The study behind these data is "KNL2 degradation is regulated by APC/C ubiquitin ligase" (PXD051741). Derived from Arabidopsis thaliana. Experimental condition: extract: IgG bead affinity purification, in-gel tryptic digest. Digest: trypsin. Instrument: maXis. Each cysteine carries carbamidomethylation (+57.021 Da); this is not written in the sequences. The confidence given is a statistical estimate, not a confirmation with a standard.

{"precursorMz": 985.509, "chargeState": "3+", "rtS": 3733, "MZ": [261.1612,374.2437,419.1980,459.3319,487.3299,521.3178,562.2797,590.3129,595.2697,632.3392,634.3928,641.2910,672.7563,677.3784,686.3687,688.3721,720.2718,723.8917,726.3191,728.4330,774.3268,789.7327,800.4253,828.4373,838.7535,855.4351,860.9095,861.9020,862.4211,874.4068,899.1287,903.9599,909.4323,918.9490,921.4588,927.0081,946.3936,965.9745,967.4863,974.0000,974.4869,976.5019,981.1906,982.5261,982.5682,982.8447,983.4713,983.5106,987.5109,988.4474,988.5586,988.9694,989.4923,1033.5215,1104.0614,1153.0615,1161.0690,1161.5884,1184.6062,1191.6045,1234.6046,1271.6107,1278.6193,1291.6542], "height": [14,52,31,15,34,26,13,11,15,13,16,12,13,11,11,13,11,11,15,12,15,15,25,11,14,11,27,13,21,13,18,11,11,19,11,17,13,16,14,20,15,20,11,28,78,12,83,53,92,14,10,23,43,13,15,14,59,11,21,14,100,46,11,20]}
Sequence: LFLLFN(deam)GTTGTENVAPEHNVAPGNISLK, weak or LFLLFNGTTGTEN(deam)VAPEHNVAPGNISLK, very weak
Positional isomers that this scan does not fully resolve.
Measured neutral mass: 2953.505 Da
Matched peaks (top candidate): y24^2 = 1234.6046, y23^2 = 1161.0690, b3 = 374.2437, b4 = 487.3299, y19^2 = 974.0000, b5 = 634.3928, a4 = 459.3319, b2 = 261.1612, y13^2 = 688.3721, y7 = 728.4330, b12-NH3 = 1278.6193, y14^2 = 723.8917